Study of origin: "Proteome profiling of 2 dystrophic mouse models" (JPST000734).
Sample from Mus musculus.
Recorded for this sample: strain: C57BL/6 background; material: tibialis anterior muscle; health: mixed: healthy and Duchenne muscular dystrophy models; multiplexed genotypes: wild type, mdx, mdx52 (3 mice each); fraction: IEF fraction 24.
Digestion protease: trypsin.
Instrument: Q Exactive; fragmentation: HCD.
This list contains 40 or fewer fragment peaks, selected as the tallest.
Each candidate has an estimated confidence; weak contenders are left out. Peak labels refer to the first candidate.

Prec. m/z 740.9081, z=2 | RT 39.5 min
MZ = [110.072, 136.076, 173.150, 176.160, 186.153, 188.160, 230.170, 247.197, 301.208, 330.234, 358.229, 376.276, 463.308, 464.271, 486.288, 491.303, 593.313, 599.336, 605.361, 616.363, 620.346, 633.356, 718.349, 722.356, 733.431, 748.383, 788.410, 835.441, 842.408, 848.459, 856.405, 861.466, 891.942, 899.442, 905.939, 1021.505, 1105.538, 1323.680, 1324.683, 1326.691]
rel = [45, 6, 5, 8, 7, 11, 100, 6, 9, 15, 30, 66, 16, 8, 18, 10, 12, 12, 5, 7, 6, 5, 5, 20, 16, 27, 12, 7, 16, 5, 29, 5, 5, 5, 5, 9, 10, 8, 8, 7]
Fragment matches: tag ion (230.170), a1 (330.234), b1 (358.229), y1 (376.276), b2 (486.288), y2 (491.303), a3 (605.361), y3 (620.346), b3 (633.356), y4 (733.431), b4 (748.383), y5 (848.459), b5 (861.466), b7 (1105.538)
First choice: (+229.16)-QQFDLEN(+0.98)K(+229.16)
Reliability: 99%
PTMs: a TMT 6/10/11-plex tag on the N-terminus, deamidation on N7 and a TMT 6/10/11-plex tag on K8 | Chemical formula: C60[13C]8H107N13[15N]2O21 | Calculated mass: 1479.7975 Da | Mass error: +2.8 ppm | Matched intensity: 53% | From protein: Phosphoglucomutase-1 (Pgm1, Q9D0F9) | Position in protein: 173-180 | Protein's organism: Mus musculus | Residues the ladder does not order: none